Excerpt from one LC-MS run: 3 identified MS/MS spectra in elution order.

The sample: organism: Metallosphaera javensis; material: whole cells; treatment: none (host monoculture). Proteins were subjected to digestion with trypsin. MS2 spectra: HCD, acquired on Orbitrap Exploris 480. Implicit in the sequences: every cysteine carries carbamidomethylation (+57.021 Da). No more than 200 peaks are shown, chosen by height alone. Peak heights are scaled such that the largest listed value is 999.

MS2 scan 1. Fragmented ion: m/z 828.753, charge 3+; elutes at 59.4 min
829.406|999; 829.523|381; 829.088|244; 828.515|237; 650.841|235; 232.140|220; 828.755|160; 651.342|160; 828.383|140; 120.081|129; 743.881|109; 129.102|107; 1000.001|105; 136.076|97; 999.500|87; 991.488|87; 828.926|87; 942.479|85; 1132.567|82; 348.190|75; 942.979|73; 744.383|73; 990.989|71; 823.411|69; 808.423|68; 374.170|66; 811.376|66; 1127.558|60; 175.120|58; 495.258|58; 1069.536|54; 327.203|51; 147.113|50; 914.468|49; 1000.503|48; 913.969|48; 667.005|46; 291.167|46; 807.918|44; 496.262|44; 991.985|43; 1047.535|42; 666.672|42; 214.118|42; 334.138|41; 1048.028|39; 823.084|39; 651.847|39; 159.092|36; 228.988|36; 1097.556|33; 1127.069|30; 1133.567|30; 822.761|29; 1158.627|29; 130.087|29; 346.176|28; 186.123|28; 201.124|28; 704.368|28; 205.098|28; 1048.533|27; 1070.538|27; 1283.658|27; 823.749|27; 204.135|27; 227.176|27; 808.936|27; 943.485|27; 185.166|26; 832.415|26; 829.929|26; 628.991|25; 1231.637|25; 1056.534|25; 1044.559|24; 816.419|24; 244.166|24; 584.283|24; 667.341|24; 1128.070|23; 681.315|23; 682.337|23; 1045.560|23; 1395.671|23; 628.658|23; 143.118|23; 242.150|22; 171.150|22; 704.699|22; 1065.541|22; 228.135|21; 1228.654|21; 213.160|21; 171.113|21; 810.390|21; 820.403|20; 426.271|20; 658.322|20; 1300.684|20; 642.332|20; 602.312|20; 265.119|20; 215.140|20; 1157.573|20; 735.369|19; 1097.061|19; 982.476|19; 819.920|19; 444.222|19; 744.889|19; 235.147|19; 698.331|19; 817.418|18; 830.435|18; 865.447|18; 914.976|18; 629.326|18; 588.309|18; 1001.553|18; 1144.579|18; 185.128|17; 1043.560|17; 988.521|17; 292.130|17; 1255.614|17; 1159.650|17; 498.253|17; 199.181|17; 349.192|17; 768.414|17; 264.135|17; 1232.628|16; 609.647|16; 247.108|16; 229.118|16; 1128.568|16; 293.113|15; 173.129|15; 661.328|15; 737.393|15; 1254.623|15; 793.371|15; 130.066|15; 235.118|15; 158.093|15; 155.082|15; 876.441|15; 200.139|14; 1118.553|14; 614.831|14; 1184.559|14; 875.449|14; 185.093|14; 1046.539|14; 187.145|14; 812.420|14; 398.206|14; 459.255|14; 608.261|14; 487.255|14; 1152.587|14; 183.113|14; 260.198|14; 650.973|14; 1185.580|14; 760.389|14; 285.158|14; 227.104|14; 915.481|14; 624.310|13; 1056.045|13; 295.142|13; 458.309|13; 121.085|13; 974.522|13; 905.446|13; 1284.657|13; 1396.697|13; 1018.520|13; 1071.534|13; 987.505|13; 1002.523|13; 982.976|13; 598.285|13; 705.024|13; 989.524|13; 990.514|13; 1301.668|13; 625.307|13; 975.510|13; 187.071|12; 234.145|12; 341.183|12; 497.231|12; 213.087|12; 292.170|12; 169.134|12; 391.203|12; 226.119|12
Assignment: (pyro)-QYVINGPDKWPGANYVVRPDGR 0.99
Modifications: cyclisation to pyroglutamate on the N-terminus
Elemental formula: C113H166N32O32
Explained intensity: 42%
Stretches of unproven order: Q1-V3, G12-R18
What each peak is: 136.076: immonium Y; 155.082: int GP; 158.093: y1-NH3; 159.092: immonium W; 175.120: y1; 185.093: int PD-CO; 185.166: int VI-CO; 200.139: int IN-CO; 213.087: int PD; 213.160: int VI; 226.119: int PGA; 228.135: int IN; 232.140: y2; 247.108: a2; 285.158: int ING; 327.203: int VIN; 341.183: int PDK; 346.176: a3; 374.170: b3; 398.206: int GPDK; 444.222: y4; 487.255: b4; 584.283: b10-NH3(2+); 602.312: y11(2+); 624.310: int PDKWP; 642.332: y12-NH3(2+); 650.841: y12(2+); 651.342: y12(2+) M+1; 651.847: y12(2+) M+2; 658.322: b6; 704.368: y19(3+); 704.699: y19(3+) M+1; 735.369: y13-NH3(2+); 743.881: y13(2+); 744.383: y13(2+) M+1; 744.889: y13(2+) M+2; 807.918: y14(2+); 808.423: y14(2+) M+1; 822.761: precursor-H2O(3+); 823.084: precursor-NH3(3+); 823.411: precursor-NH3(3+) M+1; 823.749: precursor-NH3(3+) M+2; 828.755: precursor(3+); 829.088: precursor(3+) M+1; 865.447: y15(2+); 905.446: y16-NH3(2+); 913.969: y16(2+); 914.468: y16(2+) M+1; 914.976: y16(2+) M+2; 915.481: y16(2+) M+3; 942.479: y17(2+); 942.979: y17(2+) M+1; 943.485: y17(2+) M+2; 990.514: y18-H2O(2+); 990.989: y18-NH3(2+); 991.488: y18-NH3(2+) M+1; 991.985: y18-NH3(2+) M+2; 999.500: y18(2+); 1000.001: y18(2+) M+1; 1000.503: y18(2+) M+2; 1047.535: y19-NH3(2+); 1048.028: y19-NH3(2+) M+1; 1048.533: y19-NH3(2+) M+2; 1056.045: y19(2+); 1069.536: b19(2+); 1097.061: y20-NH3(2+); 1097.556: y20-NH3(2+) M+1; 1118.553: b20-NH3(2+); 1127.069: b20(2+); 1184.559: b10; 1283.658: y12-NH3; 1284.657: y12-NH3 M+1; 1300.684: y12

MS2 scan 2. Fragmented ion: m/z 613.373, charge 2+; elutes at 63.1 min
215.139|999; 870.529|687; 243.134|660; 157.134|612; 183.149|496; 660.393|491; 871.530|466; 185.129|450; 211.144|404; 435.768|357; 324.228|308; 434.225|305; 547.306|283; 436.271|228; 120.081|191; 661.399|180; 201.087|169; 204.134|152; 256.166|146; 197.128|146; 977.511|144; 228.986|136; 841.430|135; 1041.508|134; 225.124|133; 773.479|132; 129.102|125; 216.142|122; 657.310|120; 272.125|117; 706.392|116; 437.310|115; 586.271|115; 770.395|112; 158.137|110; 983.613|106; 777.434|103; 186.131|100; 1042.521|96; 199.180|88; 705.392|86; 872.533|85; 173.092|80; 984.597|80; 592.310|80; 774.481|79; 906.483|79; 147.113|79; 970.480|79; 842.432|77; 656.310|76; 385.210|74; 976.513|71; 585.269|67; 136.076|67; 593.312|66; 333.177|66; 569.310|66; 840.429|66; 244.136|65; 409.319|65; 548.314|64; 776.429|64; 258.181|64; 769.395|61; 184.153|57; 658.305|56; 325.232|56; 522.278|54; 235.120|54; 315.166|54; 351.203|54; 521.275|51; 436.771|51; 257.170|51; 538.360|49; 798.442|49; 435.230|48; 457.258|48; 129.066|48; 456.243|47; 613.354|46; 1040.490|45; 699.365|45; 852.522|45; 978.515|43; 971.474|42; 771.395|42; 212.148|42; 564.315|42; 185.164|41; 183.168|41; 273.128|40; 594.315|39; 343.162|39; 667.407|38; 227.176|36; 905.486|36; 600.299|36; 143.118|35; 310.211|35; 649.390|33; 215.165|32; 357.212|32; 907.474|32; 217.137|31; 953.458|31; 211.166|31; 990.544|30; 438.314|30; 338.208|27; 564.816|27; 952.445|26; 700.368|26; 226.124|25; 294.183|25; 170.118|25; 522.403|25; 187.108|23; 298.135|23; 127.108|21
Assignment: EILPIIITEGK 0.99
Modifications: none
Elemental formula: C57H100N12O17
Explained intensity: 48%
Stretches of unproven order: E1-I2
What each peak is: 129.102: y1-H2O; 147.113: y1; 187.108: y2-NH3; 204.134: y2; 215.139: a2; 216.142: a2 M+1; 225.124: b2-H2O; 243.134: b2; 244.136: b2 M+1; 315.166: y3-H2O; 324.228: int ILP; 325.232: int ILP M+1; 333.177: y3; 338.208: b3-H2O; 434.225: y4; 435.230: y4 M+1; 435.768: y8(2+); 436.271: y8(2+) M+1; 436.771: y8(2+) M+2; 437.310: int ILPI; 438.314: int ILPI M+1; 538.360: int PIIIT; 547.306: y5; 548.314: y5 M+1; 660.393: y6; 661.399: y6 M+1; 667.407: int PIIITE; 773.479: y7; 774.481: y7 M+1; 852.522: y8-H2O; 870.529: y8; 871.530: y8 M+1; 872.533: y8 M+2; 983.613: y9

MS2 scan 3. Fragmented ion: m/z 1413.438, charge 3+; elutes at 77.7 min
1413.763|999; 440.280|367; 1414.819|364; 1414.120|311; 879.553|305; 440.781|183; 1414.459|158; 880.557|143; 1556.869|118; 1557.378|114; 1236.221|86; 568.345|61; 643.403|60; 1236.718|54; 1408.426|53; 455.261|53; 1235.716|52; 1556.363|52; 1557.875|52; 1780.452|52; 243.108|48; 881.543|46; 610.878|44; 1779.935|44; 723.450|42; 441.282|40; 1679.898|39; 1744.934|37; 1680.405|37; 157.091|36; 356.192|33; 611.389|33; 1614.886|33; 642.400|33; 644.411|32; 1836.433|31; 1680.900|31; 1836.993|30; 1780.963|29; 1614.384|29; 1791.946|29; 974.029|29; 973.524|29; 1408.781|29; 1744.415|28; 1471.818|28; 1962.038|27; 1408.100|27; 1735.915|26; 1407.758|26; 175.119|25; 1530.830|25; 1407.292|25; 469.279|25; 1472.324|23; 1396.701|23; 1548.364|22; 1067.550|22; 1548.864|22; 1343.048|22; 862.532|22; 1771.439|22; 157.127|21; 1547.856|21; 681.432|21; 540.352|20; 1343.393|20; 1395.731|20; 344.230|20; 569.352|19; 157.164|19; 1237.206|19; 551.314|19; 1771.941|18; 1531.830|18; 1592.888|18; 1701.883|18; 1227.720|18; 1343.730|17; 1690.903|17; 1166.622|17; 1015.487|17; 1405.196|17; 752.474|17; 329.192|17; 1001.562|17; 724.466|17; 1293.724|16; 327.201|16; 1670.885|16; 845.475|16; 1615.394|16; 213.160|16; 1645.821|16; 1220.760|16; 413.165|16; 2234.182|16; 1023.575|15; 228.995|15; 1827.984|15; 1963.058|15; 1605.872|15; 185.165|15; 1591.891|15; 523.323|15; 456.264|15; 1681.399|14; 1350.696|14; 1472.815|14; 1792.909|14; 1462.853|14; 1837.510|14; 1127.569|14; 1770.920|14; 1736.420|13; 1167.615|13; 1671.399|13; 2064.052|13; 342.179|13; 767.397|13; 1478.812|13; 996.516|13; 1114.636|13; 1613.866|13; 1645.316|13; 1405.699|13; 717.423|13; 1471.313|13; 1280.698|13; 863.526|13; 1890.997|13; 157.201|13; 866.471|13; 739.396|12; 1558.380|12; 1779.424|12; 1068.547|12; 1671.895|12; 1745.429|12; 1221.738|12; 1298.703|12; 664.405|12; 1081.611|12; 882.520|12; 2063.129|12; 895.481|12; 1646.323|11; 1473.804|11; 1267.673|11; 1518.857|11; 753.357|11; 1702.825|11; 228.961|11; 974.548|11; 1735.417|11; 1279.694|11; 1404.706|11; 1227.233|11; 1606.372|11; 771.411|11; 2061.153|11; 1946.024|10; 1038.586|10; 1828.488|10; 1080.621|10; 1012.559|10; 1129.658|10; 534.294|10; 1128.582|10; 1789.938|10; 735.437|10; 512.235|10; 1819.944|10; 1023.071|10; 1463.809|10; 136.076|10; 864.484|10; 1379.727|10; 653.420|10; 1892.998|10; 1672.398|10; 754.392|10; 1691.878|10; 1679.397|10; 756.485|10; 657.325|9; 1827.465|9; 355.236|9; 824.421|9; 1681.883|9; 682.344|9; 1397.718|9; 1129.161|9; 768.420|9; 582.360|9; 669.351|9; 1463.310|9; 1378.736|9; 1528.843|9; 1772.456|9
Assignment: LVNQLLAEMDGIENLDNVVIVAATNRPDILDPALLRPGR 0.90
Modifications: none
Elemental formula: C185H313N53O58S
Explained intensity: 40%
Stretches of unproven order: G11-I12, E13-D16, N17-V18, V19-I20, V21-D28, I29-D31, P32-R36, P37-G38
What each peak is: 175.119: y1; 185.165: a2; 213.160: b2; 243.108: int NQ; 327.201: b3; 329.192: y3; 342.179: int VNQ; 355.236: int QLL; 356.192: int NQL; 440.280: y8(2+); 440.781: y8(2+) M+1; 441.282: y8(2+) M+2; 455.261: b4; 456.264: b4 M+1; 469.279: int NQLL; 540.352: a5; 551.314: b5-NH3; 568.345: b5; 569.352: b5 M+1; 610.878: y11(2+); 664.405: b6-NH3; 681.432: b6; 735.437: b7-NH3; 752.474: b7; 862.532: y8-NH3; 864.484: b8-NH3; 879.553: y8; 880.557: y8 M+1; 1012.559: b9; 1023.071: y19(2+); 1023.575: y19(2+) M+1; 1127.569: b10; 1128.582: b10 M+1; 1129.161: y21(2+); 1129.658: y21(2+) M+1; 1220.760: y11; 1235.716: y23(2+); 1236.221: y23(2+) M+1; 1236.718: y23(2+) M+2; 1279.694: b12-H2O; 1280.698: b12-H2O M+1; 1407.758: precursor-NH3(3+); 1408.100: precursor-NH3(3+) M+1; 1408.426: precursor-NH3(3+) M+2; 1471.313: y27(2+); 1471.818: y27(2+) M+1; 1472.324: y27(2+) M+2; 1472.815: y27(2+) M+3; 1518.857: y28-H2O(2+); 1547.856: y29-NH3(2+); 1548.364: y29-NH3(2+) M+1; 1548.864: y29-NH3(2+) M+2; 1556.363: y29(2+); 1556.869: y29(2+) M+1; 1557.378: y29(2+) M+2; 1557.875: y29(2+) M+3; 1613.866: y30(2+); 1670.885: y31-NH3(2+); 1671.399: y31-NH3(2+) M+1; 1671.895: y31-NH3(2+) M+2; 1672.398: y31-NH3(2+) M+3; 1679.397: y31(2+); 1735.417: y32-NH3(2+); 1735.915: y32-NH3(2+) M+1; 1736.420: y32-NH3(2+) M+2; 1770.920: y33-NH3(2+); 1779.424: y33(2+); 1779.935: y33(2+) M+1; 1827.465: y34-NH3(2+); 2063.129: y38(2+); 2064.052: b19-NH3